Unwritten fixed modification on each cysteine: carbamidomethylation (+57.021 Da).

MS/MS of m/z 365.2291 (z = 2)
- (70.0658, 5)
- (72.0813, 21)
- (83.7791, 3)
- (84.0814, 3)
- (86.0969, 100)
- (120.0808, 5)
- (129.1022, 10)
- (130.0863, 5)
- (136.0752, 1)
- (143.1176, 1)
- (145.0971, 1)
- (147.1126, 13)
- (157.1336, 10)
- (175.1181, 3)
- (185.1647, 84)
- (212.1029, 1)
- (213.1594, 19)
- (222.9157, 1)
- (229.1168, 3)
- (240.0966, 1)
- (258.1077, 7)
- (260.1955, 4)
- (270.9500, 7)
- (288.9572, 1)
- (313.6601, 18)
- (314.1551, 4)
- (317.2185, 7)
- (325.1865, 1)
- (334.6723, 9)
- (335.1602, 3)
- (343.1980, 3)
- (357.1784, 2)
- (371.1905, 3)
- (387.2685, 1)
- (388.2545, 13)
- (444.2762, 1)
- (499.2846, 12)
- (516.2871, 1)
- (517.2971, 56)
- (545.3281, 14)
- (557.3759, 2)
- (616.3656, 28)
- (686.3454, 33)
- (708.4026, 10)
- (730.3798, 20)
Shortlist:
1) LVEAGLK	very strong, 99%
Modified residues: none
Monoisotopic mass: 728.4432 Da
Mass error: +0.6 ppm
Share of listed intensity explained: 71%
Bond coverage: 6 of 6
Precursor neutral mass: 728.444 Da
Labelled peaks: 72.08 immonium V; 84.08 immonium K-NH3; 86.10 immonium L/I; 129.10 y1-H2O+; 130.09 y1-NH3+; 147.11 y1+; 185.16 a2+; 213.16 b2+; 229.12 int. VE; 240.10 int. EAG-H2O; 258.11 int. EAG; 260.20 y2+; 317.22 y3+; 357.18 int. VEAG; 371.19 int. EAGL; 388.25 y4+; 499.28 y5-H2O+; 517.30 y5+; 616.37 y6+

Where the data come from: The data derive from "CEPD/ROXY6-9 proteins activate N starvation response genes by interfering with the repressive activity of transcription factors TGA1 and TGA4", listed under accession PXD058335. Sample from Arabidopsis thaliana. The sample: strain: Col-0; material: root; treatment: biotin 150 µM, 1 h; extract: streptavidin pull-down of biotinylated proteins. Proteins were cut into peptides with trypsin. Measured on Q Exactive HF. Multiply charged fragments may be listed at their singly charged m/z, since the data were charge-deconvoluted.